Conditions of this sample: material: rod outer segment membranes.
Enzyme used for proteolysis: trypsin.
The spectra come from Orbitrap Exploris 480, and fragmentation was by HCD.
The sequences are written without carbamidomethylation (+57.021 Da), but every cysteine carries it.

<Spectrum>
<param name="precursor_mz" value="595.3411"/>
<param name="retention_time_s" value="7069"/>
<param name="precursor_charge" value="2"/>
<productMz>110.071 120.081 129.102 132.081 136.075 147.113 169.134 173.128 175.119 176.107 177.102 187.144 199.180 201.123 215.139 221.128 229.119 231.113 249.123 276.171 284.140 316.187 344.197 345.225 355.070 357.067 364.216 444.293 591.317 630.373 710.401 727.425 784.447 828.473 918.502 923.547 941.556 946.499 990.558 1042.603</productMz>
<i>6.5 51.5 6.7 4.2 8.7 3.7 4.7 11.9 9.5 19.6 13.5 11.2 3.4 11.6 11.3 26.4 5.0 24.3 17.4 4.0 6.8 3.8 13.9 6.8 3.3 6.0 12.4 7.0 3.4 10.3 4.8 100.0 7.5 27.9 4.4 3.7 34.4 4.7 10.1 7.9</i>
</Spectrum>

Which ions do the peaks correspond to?
175.119 y1 +R, 345.225 y3 +GL, 444.293 y4 +V, 630.373 y5 +W, 727.425 y6 +P, 364.216 y6^2, 828.473 y7 +T, 941.556 y8 +L, 1042.603 y9 +T, 249.123 b2 +FT, 710.401 y6-17, 923.547 y8-18, 231.113 b2-18, 344.197 b3-18, 221.128 a2, 187.144 int TL-28, 215.139 int TL, 284.140 int PW, 316.187 int TLT, 120.081 imm(F)

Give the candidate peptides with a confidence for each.
FTLTPWVGLR
Confidence: high
Alternatives: none found